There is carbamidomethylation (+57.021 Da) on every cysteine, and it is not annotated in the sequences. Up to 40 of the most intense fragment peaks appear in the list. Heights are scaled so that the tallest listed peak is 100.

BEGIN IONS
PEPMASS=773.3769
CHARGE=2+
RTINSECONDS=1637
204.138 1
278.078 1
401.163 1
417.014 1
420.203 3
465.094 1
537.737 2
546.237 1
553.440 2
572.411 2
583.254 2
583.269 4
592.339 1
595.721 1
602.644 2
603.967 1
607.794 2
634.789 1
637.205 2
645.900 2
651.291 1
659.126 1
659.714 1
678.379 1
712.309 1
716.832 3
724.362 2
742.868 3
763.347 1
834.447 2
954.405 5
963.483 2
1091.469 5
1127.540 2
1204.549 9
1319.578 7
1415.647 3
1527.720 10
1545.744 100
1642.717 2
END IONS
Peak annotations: {"420.203": "y4", "583.269": "y5", "712.309": "y6", "954.405": "y8", "1091.469": "y9", "546.237": "y9(2+)", "1204.549": "y10", "1319.578": "y11", "716.832": "y12(2+)", "592.339": "b5", "834.447": "b7", "963.483": "b8", "651.291": "y11-18(2+)", "1415.647": "y12-17", "1545.744": "precursor"}
Call: IIDLHNQEYSEGK (confidence 99%)
Modified residues: none
Order taken from the database: N6-Q7, S10-K13

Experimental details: Organism(s): Bos taurus. Proteins were proteolysed with trypsin. Spectra were acquired on timsTOF Pro.